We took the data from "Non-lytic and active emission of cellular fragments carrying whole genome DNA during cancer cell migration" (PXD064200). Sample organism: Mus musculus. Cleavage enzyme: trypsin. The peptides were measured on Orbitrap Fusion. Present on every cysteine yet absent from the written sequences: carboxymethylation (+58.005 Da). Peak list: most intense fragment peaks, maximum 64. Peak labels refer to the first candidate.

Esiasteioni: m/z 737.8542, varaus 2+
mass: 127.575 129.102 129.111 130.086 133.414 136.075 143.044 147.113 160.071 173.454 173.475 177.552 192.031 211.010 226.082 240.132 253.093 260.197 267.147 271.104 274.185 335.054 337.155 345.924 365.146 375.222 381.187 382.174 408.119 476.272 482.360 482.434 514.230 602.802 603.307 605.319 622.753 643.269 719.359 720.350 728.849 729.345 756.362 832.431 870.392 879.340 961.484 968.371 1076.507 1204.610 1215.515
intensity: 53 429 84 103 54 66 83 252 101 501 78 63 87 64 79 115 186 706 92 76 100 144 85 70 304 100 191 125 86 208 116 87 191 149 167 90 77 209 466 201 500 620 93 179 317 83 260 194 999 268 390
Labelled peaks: 147.113 y1 +K | 260.197 y2 +L | 375.222 y3 +D | 476.272 y4 +T | 605.319 y5 +E | 719.359 y6 +N | 832.431 y7 +I | 961.484 y8 +E | 1076.507 y9 +D | 1204.610 y10 +K | 602.802 y10^2+ | 143.044 b1 +[Formyl]-N | 271.104 b2 +Q | 514.230 b4 +KD | 643.269 b5 +E | 756.362 b6 +I | 870.392 b7 +N | 1215.515 b10 +ETD | 129.102 y1-H2O | 130.086 y1-NH3 | 253.093 b2-H2O | 381.187 b3-H2O | 382.174 b3-NH3 | 728.849 parent-H2O^2+ | 729.345 parent-NH3^2+ | 603.307 y10^2+ isotope
Assignment: [Formyl]-NQKDEINETDLK
Match confidence: 90%
Runners-up: none close
Modified residues: formylation on the N-terminus; Error: -0.6 ppm; Matched intensity: 71%; Backbone bonds with an ion: 11 of 11; Precursor neutral mass: 1473.694 Da